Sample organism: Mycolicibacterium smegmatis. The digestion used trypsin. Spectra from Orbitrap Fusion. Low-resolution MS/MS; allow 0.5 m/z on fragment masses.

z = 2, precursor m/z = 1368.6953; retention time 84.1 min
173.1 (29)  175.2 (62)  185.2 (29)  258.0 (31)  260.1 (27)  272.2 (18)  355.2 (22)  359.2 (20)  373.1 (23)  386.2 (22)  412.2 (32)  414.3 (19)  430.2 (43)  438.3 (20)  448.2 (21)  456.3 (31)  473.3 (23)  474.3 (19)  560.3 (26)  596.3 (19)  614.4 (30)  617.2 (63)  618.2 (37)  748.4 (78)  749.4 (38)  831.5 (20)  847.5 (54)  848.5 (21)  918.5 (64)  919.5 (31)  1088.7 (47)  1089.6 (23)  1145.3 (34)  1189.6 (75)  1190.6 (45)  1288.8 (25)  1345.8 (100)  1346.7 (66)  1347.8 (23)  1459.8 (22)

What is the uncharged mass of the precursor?
With 1.00728 as the proton mass, (m/z − 1.00728) × 2 = 2735.376 Da.

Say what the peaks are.
173.1 b2
175.2 y1
260.1 b3
359.2 y3
430.2 b5-H2O
448.2 b5
456.3 y4-NH3
473.3 y4
560.3 y5
614.4 b7-H2O
617.2 y6
748.4 y7
749.4 y7 iso1
847.5 y8
848.5 y8 iso1
918.5 y9
919.5 y9 iso1
1088.7 y11
1089.6 y11 iso1
1145.3 y24++
1189.6 y12
1190.6 y12 iso1
1288.8 y13
1345.8 y14
1346.7 y14 iso1

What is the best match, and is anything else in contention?
TASSTPSSTTGTAQIGVTGLAVMGSNIAR - 99%

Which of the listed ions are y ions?
y1, y3, y4, y5, y6, y7, y8, y9, y11, y12, y13, y14 and y24.